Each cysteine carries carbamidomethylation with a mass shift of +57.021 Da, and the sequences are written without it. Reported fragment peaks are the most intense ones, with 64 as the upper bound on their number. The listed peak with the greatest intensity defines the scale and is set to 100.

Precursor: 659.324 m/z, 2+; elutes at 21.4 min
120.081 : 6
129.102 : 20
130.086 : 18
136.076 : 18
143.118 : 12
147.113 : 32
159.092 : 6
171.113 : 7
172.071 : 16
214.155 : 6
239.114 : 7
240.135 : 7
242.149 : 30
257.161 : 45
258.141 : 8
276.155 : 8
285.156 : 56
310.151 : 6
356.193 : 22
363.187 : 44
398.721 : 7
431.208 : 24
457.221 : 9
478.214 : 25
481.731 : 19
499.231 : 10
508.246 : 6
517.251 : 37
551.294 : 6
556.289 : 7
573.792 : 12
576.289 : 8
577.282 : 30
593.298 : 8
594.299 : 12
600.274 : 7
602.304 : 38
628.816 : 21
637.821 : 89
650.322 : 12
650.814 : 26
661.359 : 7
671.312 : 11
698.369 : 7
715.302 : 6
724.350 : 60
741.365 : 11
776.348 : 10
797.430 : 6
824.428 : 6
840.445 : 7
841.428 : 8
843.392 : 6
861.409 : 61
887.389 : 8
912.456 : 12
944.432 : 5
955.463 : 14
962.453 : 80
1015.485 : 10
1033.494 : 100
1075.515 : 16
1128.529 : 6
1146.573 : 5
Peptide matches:
* [Carbamyl]-AGIATHFVDSEK	99%
Calculated monoisotopic mass: 1316.6361 Da
Share of listed intensity explained: 77%
Protein: 3-hydroxyisobutyryl-CoA hydrolase, mitochondrial (HIBCH, Q6NVY1)
Location: 210-221
Species: Homo sapiens
Peak assignments:
  120.081 imm F
  129.102 y1-18
  130.086 y1-17
  143.118 internal-GI-28
  147.113 y1
  171.113 internal-GI
  172.071 b2
  239.114 internal-TH
  242.149 internal-GIA
  257.161 a3
  258.141 y2-18
  276.155 y2
  285.156 b3
  310.151 internal-ATH
  356.193 b4
  363.187 y3
  431.208 y7(2+)
  457.221 internal-ATHF
  478.214 y4
  481.731 y8(2+)
  499.231 internal-HFVD
  508.246 y9-18(2+)
  517.251 y9(2+)
  573.792 y10(2+)
  576.289 b6-18
  577.282 y5
  593.298 y11-18(2+)
  594.299 b6
  602.304 y11(2+)
  650.322 prec-18(2+)
  650.814 prec-17(2+)
  724.350 y6
  741.365 b7
  843.392 y7-18
  861.409 y7
  955.463 b9
  962.453 y8
  1015.485 y9-18
  1033.494 y9
  1146.573 y10

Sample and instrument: The analysed material came from Homo sapiens. Recorded for this sample: run type: fraction series; strain: HEK293; material: cells; fraction: 06. Enzyme: trypsin. Ions fragmented via HCD.